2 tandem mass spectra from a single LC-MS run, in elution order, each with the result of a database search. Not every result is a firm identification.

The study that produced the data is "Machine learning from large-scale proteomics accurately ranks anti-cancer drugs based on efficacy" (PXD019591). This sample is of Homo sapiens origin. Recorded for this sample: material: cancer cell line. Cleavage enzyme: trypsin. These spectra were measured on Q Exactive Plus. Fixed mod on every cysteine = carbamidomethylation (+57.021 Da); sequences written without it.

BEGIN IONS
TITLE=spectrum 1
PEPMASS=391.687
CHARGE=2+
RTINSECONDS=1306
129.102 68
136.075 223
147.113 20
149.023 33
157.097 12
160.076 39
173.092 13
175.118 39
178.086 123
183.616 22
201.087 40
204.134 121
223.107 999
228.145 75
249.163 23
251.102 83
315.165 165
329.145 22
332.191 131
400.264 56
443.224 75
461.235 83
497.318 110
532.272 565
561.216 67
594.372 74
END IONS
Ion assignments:
immonium Y	136.08
y3-NH3	315.17
y3	332.19
y2	204.13
y1-H2O	129.10
b2	201.09
y1	147.11
a2	173.09
Hits:
#1 AEYSQGK, probability 0.45

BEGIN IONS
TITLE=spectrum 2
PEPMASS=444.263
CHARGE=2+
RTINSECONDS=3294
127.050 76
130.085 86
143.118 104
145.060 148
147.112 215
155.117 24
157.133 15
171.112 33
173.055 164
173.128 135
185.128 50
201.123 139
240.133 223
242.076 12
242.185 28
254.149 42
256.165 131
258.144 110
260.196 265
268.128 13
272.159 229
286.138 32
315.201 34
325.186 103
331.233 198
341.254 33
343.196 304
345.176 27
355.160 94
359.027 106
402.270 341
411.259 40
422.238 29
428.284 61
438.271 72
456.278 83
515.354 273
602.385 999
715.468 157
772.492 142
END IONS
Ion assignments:
b4	343.20
y2	260.20
b3	272.16
y1	147.11
a2	143.12
b4-H2O	325.19
y1-NH3	130.09
b5	456.28
b5-H2O	438.27
a5	428.28
b3-H2O	254.15
a4	315.20
b2	171.11
int(LDG)	286.14
y2-H2O	242.19
Hits:
#1 GITALDGLK, probability 0.80